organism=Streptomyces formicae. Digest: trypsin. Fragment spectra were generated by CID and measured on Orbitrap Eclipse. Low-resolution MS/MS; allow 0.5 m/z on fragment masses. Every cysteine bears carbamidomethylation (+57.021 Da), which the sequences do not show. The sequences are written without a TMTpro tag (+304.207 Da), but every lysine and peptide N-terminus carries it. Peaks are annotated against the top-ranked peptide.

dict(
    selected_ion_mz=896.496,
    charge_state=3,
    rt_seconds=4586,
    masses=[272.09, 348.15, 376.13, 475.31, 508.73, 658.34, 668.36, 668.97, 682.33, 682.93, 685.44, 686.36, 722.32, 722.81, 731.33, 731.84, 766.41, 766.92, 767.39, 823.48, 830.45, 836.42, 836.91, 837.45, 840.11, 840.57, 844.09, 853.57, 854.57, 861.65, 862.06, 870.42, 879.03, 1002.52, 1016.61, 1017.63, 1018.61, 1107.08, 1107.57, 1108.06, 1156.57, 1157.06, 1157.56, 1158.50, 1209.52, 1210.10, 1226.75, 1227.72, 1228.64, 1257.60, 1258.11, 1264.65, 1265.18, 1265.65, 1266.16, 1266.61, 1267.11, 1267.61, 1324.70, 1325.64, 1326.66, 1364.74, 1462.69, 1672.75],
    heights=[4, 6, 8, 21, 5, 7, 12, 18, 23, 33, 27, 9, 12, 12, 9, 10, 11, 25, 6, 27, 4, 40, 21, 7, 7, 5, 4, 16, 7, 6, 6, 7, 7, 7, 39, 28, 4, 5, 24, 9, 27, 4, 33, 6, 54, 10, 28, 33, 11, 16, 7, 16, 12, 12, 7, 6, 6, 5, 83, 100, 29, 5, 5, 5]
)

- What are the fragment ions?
  y2-H2O at 272.09, b1 at 376.13, b2 at 475.31, y6 at 658.34, b10(2+) at 682.33, b4 at 685.44, b4 isotope at 686.36, y15-H2O(2+) at 722.32, y15(2+) at 731.84, b12(2+) at 766.92, y8 at 830.45, y17(2+) at 836.42, b6 at 853.57, b6 isotope at 854.57, b7 at 1016.61, b7 isotope at 1017.63, y22(2+) at 1107.08, b20(2+) at 1108.06, y12 at 1156.57, b9 at 1226.75, y13 at 1227.72, y13 isotope at 1228.64, b23(2+) at 1257.60, y14 at 1324.70

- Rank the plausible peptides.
  AVPLPAYPLHPAPSAATAPSLADR
Match confidence: 99%
Also possible: none in contention

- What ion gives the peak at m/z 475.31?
  m/z 475.31, ion b2, the first 2 residues (AV), charge 1+.

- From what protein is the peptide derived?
  Malonyl CoA-acyl carrier protein transacylase (KY5_7334, A0A291QLB3), residues 639 to 662.